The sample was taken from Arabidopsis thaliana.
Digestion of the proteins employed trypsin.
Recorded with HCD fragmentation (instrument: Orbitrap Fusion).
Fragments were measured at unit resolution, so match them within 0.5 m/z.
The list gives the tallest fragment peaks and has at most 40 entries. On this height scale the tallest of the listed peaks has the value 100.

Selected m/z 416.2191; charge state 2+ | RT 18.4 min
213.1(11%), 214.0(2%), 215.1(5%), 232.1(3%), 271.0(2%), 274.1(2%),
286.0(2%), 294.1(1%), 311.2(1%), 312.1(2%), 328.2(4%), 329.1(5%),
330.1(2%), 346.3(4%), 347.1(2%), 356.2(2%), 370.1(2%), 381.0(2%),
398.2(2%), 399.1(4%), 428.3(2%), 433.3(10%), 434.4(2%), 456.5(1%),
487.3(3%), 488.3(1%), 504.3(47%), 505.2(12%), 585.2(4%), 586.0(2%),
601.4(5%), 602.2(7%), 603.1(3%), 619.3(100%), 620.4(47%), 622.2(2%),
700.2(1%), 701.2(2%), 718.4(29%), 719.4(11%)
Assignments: [(232.1, "y2 +GR"), (346.3, "y3 +N"), (433.3, "y4 +S"), (504.3, "y5 +A"), (619.3, "y6 +D"), (718.4, "y7 +V"), (213.1, "b2 +IV"), (399.1, "b4 +DA"), (215.1, "y2-NH3"), (329.1, "y3-NH3"), (487.3, "y5-NH3"), (601.4, "y6-H2O"), (602.2, "y6-NH3"), (434.4, "y4 iso1"), (505.2, "y5 iso1"), (603.1, "y6-NH3 iso1"), (620.4, "y6 iso1"), (719.4, "y7 iso1")]
Peptide call: IVDASNGR [very high, 99%]
Mods: none; Elemental formula: C33H58N12O13; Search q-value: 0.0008; Observed mass: 830.424 Da; Termini: one end was not made by the enzyme; Residues whose order the peaks leave open: G7-R8